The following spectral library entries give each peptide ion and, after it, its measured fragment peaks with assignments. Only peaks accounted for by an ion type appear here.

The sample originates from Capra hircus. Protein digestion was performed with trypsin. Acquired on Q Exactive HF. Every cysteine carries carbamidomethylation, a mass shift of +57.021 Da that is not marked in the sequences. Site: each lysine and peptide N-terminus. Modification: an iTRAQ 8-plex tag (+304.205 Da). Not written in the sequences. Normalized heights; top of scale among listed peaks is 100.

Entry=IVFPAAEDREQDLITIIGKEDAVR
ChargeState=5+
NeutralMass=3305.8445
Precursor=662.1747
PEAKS
141.104   24.5 = int. PA-CO
169.096   16.5 = int. PA
175.119   29.9 = y1+
187.145   16.2 = int. IT-CO
215.139   10.0 = int. IT
345.225   28.0 = y3+
390.298   9.3 = a1+
418.292   100.0 = b1+
460.252   11.8 = y4+
517.360   82.2 = b2+
539.805   23.6 = y7++
589.297   10.6 = y5+
596.353   27.2 = y8++
664.428   27.3 = b3+
703.420   32.8 = y10++
825.785   10.1 = y19+++
838.433   31.1 = b12++
849.460   17.1 = y20+++
881.817   19.5 = y21+++
894.978   12.9 = b13++
1078.608   11.9 = y7+
1191.702   10.8 = y8+
Probability: 99%

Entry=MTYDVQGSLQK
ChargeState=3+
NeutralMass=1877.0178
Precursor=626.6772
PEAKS
101.071   22.7 = imm(Q)
136.076   25.4 = imm(Y)
186.086   4.3 = int. QG
279.097   8.9 = int. YD
305.209   13.1 = tag ion
380.145   7.5 = int. TYD
408.255   5.9 = a1+
436.249   39.7 = b1+
451.314   33.9 = y1+
519.285   11.6 = b2-H2O+
537.297   21.5 = b2+
561.363   6.2 = y2-H2O+
562.347   20.6 = y2-NH3+
579.374   11.9 = y2+
692.457   5.9 = y3+
700.359   7.4 = b3+
815.387   100.0 = b4+
836.507   8.9 = y5+
914.454   16.8 = b5+
1168.551   5.5 = b8-H2O+
Probability: 99%